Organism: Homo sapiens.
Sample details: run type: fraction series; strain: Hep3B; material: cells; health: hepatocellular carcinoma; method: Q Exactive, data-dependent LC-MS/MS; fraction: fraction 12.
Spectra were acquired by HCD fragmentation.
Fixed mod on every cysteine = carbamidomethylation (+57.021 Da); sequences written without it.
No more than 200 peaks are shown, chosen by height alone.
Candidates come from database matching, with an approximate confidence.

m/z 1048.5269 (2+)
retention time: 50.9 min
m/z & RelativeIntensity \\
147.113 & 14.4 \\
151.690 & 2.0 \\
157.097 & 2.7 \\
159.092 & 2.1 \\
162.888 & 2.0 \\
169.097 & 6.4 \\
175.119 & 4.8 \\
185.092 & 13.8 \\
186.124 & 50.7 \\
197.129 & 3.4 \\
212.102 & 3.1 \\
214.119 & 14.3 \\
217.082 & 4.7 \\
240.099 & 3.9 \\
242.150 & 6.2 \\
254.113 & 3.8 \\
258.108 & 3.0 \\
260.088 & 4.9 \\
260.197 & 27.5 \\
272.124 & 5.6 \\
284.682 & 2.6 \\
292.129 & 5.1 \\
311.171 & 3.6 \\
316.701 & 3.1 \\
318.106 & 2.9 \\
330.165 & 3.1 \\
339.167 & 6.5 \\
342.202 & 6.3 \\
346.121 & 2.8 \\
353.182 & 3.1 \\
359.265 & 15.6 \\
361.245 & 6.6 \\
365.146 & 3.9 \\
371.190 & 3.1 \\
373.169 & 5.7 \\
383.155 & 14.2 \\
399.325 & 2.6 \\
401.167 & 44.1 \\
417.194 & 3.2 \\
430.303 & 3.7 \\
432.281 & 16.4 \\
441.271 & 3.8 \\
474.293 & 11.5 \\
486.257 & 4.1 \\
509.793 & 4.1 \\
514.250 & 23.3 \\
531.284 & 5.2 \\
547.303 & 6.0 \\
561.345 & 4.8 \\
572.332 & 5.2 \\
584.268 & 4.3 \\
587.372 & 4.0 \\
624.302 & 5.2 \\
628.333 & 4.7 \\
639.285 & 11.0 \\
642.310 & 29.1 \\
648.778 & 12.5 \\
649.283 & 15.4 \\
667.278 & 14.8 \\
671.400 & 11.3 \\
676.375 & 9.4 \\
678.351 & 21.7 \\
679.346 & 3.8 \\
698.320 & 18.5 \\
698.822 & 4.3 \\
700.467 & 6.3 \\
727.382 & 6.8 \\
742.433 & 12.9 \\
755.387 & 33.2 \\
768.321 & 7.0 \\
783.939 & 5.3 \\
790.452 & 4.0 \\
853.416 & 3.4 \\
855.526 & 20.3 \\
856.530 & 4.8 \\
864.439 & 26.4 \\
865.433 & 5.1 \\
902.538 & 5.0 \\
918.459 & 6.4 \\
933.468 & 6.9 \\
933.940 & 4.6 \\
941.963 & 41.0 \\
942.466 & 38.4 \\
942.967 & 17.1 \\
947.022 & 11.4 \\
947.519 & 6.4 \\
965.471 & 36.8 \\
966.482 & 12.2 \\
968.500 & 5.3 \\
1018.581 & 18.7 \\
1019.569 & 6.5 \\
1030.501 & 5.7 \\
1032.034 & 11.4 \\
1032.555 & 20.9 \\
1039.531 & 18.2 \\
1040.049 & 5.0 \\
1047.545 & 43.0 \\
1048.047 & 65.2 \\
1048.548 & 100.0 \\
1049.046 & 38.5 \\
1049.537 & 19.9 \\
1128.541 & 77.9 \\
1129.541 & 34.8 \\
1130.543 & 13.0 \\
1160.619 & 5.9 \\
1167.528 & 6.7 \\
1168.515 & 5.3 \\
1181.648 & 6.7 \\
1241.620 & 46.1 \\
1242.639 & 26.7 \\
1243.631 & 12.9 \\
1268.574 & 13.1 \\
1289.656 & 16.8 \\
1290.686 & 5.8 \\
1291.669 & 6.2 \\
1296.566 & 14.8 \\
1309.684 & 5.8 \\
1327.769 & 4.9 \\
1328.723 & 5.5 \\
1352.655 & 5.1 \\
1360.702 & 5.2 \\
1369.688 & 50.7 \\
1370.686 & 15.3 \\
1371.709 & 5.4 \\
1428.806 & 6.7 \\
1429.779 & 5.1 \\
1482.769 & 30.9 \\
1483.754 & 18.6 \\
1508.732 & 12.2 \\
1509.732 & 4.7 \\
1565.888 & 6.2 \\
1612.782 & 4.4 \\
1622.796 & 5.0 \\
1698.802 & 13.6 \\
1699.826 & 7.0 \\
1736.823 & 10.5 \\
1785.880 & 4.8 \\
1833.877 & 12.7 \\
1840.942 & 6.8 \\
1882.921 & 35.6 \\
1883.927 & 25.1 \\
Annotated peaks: 147.11 [y1+] | 260.20 [y2+] | 361.25 [y3+] | 432.28 [y4+] | 547.30 [y5+] | 678.35 [y6+] | 864.44 [y7+] | 965.47 [y8+] | 1128.54 [y9+] | 1241.62 [y10+] | 1369.69 [y11+] | 1482.77 [y12+] | 1785.88 [y15+] | 1882.92 [y16+] | 941.96 [y16++] | 214.12 [b2+] | 311.17 [b3+] | 968.50 [b9+] | 1352.66 [y11-NH3+] | 933.47 [y16-NH3++] | 186.12 [a2+] | 1039.53 [parent-H2O++] | 157.10 [PS-CO internal] | 185.09 [PS internal] | 197.13 [VP internal] | 217.08 [SE internal] | 242.15 [LQ internal] | 254.11 [PSS-H2O internal] | 272.12 [PSS internal] | 330.17 [SEL internal] | 353.18 [ELQ-H2O internal] | 371.19 [ELQ internal] | 401.17 [PSSE internal] | 514.25 [PSSEL internal] | 642.31 [PSSELQ internal] | 159.09 [W immonium] | 942.47 [y16++ isotope] | 942.97 [y16++ 2nd isotope] | 966.48 [y8+ isotope] | 1129.54 [y9+ isotope] | 1130.54 [y9+ 2nd isotope] | 1370.69 [y11+ isotope] | 1883.93 [y16+ isotope]
Best match: NVPSSELQIYTWMDATLK
Confidence: very high
Other contenders: none
Modifications: none; Calculated mass: 2095.0296 Da; Error: +4.6 ppm; Explained intensity: 46%; Bond coverage: 14 of 17
Looks chimeric with: LAHHLVALYYQSEEQAEEELLDMAVLK (3+), giving 359.27 [y3+] | 430.30 [y4+] | 561.35 [y5+] | 572.33 [b5+] | 671.40 [b6+] | 742.43 [b7+] | 902.54 [y8+] | 1018.58 [b9+] | 1160.62 [y10+] | 1181.65 [b10+] | 1360.70 [y12+] | 1833.88 [y16+]